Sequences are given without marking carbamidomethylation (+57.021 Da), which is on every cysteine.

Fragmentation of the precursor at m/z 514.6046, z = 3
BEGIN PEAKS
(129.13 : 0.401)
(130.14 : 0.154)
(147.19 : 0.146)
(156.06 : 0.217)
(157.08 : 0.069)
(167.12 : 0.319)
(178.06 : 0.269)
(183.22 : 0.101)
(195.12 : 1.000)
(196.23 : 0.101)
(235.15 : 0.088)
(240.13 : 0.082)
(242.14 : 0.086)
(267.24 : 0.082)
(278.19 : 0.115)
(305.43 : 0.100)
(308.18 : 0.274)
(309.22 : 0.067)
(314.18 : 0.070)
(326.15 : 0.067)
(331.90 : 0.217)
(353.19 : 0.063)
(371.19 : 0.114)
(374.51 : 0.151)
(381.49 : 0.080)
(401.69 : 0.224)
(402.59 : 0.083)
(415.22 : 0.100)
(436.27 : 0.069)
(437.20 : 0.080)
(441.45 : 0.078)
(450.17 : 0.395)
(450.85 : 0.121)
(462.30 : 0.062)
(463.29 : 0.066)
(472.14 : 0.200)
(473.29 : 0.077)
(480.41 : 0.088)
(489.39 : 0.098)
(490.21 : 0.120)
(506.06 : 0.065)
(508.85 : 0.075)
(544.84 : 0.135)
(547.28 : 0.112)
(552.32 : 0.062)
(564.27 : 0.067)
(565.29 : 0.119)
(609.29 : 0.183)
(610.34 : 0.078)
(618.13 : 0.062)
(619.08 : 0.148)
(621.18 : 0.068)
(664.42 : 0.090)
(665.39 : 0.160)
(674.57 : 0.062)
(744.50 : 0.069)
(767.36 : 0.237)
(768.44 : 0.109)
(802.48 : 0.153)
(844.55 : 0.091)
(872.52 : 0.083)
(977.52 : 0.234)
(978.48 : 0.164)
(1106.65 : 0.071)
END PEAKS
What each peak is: 147.19 (y1 +K), 278.19 (y2 +M), 415.22 (y3 +H), 472.14 (y4 +G), 609.29 (y5 +H), 767.36 (y7 +GT), 977.52 (y9 +PL), 489.39 (y9^2), 1106.65 (y10 +E), 618.13 (y11^2 +K), 674.57 (y12^2 +I), 450.17 (y12^3), 195.12 (b2 +GH), 308.18 (b3 +I), 436.27 (b4 +K), 565.29 (b5 +E), 331.90 (b6^2 +P), 564.27 (b11^2), 129.13 (y1-H2O), 480.41 (y9-H2O^2), 544.84 (y10-H2O^2), 665.39 (y12-H2O^2), 547.28 (b5-H2O), 167.12 (a2), 508.85 (precursor-H2O^3), 473.29 (y4 M+1), 610.34 (y5 M+1), 768.44 (y7 M+1), 978.48 (y9 M+1)
Proposed peptide: GHIKEPLGTHGHMK
Reliability: firm, 99%
Chemical formula: C67H108N22O18S | Theoretical neutral mass: 1540.7933 Da | Precursor error: -0.8 ppm | Share of listed intensity explained: 60% | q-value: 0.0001 | Organism: Homo sapiens

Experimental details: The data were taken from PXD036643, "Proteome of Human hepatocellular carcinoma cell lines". Sample origin: Homo sapiens. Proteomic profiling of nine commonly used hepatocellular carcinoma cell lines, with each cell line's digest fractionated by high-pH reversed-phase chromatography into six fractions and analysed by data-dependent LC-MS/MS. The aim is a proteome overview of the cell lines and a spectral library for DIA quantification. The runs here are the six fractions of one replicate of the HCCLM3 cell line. Conditions of this sample: run type: fraction series; strain: HCCLM3; material: cultured cells; health: hepatocellular carcinoma; medium: DMEM with 10% fetal bovine serum; extract: whole-cell lysate tryptic peptides, high-pH reversed-phase fractionated; fraction: 3. Protein digestion was performed with trypsin. Precursors were fragmented using HCD; instrument: Q Exactive HF. Fragment masses are of low resolution, good to about 0.5 m/z.